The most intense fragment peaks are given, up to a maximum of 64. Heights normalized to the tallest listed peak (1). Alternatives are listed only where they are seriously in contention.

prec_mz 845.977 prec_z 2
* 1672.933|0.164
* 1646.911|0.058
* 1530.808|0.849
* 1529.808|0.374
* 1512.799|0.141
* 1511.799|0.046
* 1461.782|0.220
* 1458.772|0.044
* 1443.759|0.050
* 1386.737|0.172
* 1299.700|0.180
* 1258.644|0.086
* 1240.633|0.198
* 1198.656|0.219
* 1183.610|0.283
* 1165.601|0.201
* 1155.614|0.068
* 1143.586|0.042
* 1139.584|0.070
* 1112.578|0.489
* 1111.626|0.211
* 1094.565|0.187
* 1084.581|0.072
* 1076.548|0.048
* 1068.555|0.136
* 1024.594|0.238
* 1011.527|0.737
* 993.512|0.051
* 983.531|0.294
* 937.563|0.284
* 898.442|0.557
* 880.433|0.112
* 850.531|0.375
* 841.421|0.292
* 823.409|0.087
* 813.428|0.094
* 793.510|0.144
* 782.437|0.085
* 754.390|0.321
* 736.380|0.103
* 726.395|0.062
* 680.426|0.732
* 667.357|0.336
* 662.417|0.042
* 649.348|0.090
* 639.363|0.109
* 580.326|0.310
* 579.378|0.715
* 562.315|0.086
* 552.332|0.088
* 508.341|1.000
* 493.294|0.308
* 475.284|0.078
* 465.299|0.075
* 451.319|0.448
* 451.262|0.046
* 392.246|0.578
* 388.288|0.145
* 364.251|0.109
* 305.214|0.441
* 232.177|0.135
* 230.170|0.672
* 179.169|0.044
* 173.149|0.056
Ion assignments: tag ion 305.21, a1 364.25, b1 392.25, y1 451.32, a2 465.30, b2-H2O 475.28, b2 493.29, y2 508.34, a3 552.33, b3-H2O 562.32, y3 579.38, b3 580.33, a4 639.36, b4-H2O 649.35, y4-H2O 662.42, b4 667.36, y4 680.43, a5 726.40, b5-H2O 736.38, b5 754.39, y5 793.51, a6 813.43, b6-H2O 823.41, b6 841.42, y6 850.53, b7-H2O 880.43, b7 898.44, y7 937.56, a8 983.53, b8-H2O 993.51, b8 1011.53, y8 1024.59, a9 1084.58, b9-H2O 1094.57, y9 1111.63, b9 1112.58, a10 1155.61, b10-H2O 1165.60, b10 1183.61, y10 1198.66, b11 1240.63, y11 1299.70
Top hit: (tmtpro)-STSSSSGLTAGK(tmtpro) - 99%
Modified residues: a TMTpro tag on the N-terminus and a TMTpro tag on K12
Elemental formula: C58[13C]14H125N15[15N]4O26
Monoisotopic mass: 1689.9394 Da
Backbone bonds with an ion: 11 of 11
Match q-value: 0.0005
Taxon: Mus musculus
Neutral mass: 1689.939 Da
Peptide ends: one end was not made by the enzyme

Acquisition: The sample was prepared from Mus musculus. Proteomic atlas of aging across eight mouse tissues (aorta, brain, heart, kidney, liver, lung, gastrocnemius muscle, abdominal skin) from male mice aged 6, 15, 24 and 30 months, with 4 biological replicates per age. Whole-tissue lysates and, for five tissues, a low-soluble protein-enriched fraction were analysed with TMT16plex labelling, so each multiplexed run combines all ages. Digest: trypsin. The instrument used was Orbitrap Fusion Lumos.